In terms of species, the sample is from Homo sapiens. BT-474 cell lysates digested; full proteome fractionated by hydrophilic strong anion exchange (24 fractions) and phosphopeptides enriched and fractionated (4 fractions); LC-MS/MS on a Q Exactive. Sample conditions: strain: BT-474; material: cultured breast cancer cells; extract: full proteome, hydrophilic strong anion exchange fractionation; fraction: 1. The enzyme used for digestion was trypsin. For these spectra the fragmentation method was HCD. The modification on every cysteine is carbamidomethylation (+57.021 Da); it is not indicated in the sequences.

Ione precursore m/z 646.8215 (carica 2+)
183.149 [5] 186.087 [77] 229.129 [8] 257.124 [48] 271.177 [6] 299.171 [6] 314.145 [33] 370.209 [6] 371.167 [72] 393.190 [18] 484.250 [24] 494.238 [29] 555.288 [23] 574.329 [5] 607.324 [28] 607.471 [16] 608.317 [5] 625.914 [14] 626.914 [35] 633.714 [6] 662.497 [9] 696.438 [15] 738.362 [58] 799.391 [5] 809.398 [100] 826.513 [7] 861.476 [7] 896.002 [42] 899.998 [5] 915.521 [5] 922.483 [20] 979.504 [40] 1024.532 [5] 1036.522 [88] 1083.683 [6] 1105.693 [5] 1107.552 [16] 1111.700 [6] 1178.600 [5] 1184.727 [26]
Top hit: (carb)-AAAGGLAMLTSMR, probability 90%
Calculated monoisotopic mass: 1291.6377 Da; Mass error: -7.1 ppm; Cleavages seen: 10 of 12; Taxon: Homo sapiens
What each peak is:
- y3, 393.19
- y4, 494.24
- y5, 607.32
- y6, 738.36
- y7, 809.40
- y8, 922.48
- y9, 979.50
- y10, 1036.52
- y11, 1107.55
- y12, 1178.60
- b2, 186.09
- b3, 257.12
- b4, 314.15
- b5, 371.17
- b6, 484.25
- b7, 555.29
- a3, 229.13
- int. AGGL, 299.17